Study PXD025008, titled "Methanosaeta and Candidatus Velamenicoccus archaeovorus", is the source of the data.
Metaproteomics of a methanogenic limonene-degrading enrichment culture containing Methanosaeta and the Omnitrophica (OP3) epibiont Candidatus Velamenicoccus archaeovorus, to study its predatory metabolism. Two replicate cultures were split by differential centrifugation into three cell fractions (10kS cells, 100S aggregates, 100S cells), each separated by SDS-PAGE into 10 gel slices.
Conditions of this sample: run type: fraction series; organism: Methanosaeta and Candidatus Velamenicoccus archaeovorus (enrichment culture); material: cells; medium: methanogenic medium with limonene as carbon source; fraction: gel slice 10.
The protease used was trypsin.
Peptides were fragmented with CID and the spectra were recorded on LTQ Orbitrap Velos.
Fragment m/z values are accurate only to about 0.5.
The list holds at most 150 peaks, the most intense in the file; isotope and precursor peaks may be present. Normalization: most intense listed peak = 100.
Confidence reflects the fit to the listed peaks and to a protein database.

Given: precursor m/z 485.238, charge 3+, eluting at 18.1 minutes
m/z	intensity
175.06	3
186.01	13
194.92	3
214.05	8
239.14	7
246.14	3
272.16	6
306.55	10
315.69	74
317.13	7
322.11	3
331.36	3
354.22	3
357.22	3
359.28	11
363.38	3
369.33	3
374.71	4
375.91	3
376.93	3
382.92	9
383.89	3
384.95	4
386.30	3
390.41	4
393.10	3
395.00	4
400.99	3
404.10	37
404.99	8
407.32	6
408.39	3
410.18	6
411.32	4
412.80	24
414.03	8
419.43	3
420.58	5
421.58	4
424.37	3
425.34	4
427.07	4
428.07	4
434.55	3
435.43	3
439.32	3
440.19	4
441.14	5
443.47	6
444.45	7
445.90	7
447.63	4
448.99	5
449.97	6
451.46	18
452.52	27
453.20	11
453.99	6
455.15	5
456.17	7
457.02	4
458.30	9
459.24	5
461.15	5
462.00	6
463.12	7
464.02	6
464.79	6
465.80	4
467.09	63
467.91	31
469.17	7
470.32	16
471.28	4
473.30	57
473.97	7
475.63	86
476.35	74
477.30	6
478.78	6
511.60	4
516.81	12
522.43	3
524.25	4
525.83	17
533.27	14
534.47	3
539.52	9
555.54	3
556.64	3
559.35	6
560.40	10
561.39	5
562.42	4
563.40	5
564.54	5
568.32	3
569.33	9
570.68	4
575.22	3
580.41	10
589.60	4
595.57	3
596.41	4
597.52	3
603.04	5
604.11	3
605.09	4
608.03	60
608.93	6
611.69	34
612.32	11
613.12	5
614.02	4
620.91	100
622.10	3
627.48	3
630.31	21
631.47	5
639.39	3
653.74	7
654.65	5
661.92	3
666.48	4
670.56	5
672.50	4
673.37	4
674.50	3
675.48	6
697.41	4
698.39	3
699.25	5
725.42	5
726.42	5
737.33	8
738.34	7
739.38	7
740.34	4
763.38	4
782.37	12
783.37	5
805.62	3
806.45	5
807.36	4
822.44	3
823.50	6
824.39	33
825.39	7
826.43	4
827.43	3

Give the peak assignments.
246.14	y2 +AR
404.10	y4 +SA
533.27	y5 +E
630.31	y6 +P
315.69	y6++
359.28	y7++ +S
620.91	y12++
214.05	b2 +NV
737.33	b7
824.39	b8 +S
412.80	b8++
525.83	b10++ +PE
569.33	b11++ +S
516.81	b10-H2O++
560.40	b11-H2O++
186.01	a2
404.99	y4 isotope
534.47	y5 isotope
631.47	y6 isotope
825.39	b8 isotope

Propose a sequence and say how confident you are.
NVIHASDSPESAAR - 99%